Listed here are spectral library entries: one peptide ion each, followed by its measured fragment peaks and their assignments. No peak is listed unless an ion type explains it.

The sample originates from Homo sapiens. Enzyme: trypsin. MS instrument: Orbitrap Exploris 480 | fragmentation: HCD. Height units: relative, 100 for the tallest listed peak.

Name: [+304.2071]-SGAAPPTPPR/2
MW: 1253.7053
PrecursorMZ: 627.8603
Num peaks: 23
112.087 8 immonium R-NH3
175.119 29 y1
255.145 18 y2-NH3
278.149 8 internal PPT-H2O
296.160 17 internal PPT
305.213 13 tag ion
352.197 51 y3-NH3
369.224 35 y3
392.245 16 b1
449.267 8 b2
492.309 11 a3
520.304 37 b3
563.348 12 a4
567.322 7 y5
591.341 100 b4
618.854 12 precursor-H2O(2+)
647.350 31 y6-NH3
664.376 59 y6
688.395 6 b5
735.412 9 y7
863.470 21 y9
868.481 8 b7-H2O
886.493 21 b7
Confidence in the match: almost certain, 99%

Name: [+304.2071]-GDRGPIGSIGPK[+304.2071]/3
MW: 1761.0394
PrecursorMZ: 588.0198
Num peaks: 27
274.689 28 y2(2+)
305.214 25 tag ion
317.185 14 b3(2+)
385.708 12 b5-NH3(2+)
394.252 12 y5-H2O(2+)
451.318 47 y1
477.262 32 b2
522.790 28 b8(2+)
548.371 57 y2
579.332 14 b9(2+)
605.393 100 y3
607.842 28 b10(2+)
633.363 13 b3
643.396 29 y10(2+)
673.357 56 b4-NH3
718.476 19 y4
862.528 24 y6
872.524 13 a6
883.492 12 b6-NH3
900.519 14 b6
1016.576 16 a8
1027.546 20 b8-NH3
1044.573 25 b8
1129.663 86 a9
1157.658 30 b9
1186.683 14 a10
1214.678 44 b10
Confidence in the match: almost certain, 99%

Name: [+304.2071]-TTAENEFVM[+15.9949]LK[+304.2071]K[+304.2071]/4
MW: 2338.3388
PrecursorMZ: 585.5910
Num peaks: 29
120.081 100 immonium F
201.086 5 internal AE
216.097 6 internal EN-CO
226.082 22 internal EN-H2O
244.092 20 internal EN
247.110 5 internal VM[+15.9949]
305.214 22 tag ion
406.261 14 b1
442.314 39 y2(2+)
451.319 63 y1
489.297 13 b2-H2O
498.856 41 y3(2+)
507.308 25 b2
540.374 45 y4-CH4SO(2+)
550.352 8 a3
560.336 7 b3-H2O
572.373 47 y4(2+)
578.346 61 b3
589.908 37 y5-CH4SO(2+)
621.907 24 y5(2+)
663.442 13 y6-CH4SO(2+)
679.393 10 a4
695.442 15 y6(2+)
707.388 82 b4
821.431 40 b5
922.479 10 a6
950.473 56 b6
1080.511 6 b7-NH3
1097.543 11 b7
Confidence in the match: almost certain, 99%

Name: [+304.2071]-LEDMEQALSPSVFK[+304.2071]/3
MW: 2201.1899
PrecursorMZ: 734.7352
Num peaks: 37
120.081 21 immonium F
157.097 17 internal SP-CO
167.081 16 internal SP-H2O
172.108 5 internal QA-CO
185.092 22 internal SP
200.103 5 internal QA
201.123 6 internal LS
240.098 19 internal EQ-H2O
254.113 12 internal SPS-H2O
258.108 17 internal EQ
261.089 9 internal ME
266.149 12 internal PSV-H2O
272.123 5 internal SPS
272.160 8 internal ALS
284.160 8 internal PSV
299.697 5 y2(2+)
305.214 14 tag ion
376.116 4 internal EDM
418.297 20 b1
441.273 14 y5(2+)
451.319 65 y1
547.339 17 b2
598.387 89 y2
662.366 100 b3
697.455 22 y3
784.487 27 y4
793.406 97 b4
863.526 4 y5-H2O
881.538 73 y5
894.454 7 a5
922.448 73 b5
968.572 18 y6
1050.507 34 b6
1093.544 4 a7
1121.544 36 b7
1234.629 11 b8
1321.660 5 b9
Confidence in the match: almost certain, 99%

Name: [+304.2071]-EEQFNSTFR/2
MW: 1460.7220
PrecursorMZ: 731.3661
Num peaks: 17
112.087 8 immonium R-NH3
120.080 24 immonium F
158.092 28 y1-NH3
175.119 100 y1
305.160 6 y2-NH3
305.214 8 tag ion
322.187 4 y2
434.256 10 b1
563.297 6 b2
607.286 4 y5-NH3
691.357 14 b3
722.364 5 precursor-H2O(2+)
771.379 4 y6
838.426 7 b4
899.436 12 y7
952.468 4 b5
1028.478 16 y8
Confidence in the match: almost certain, 99%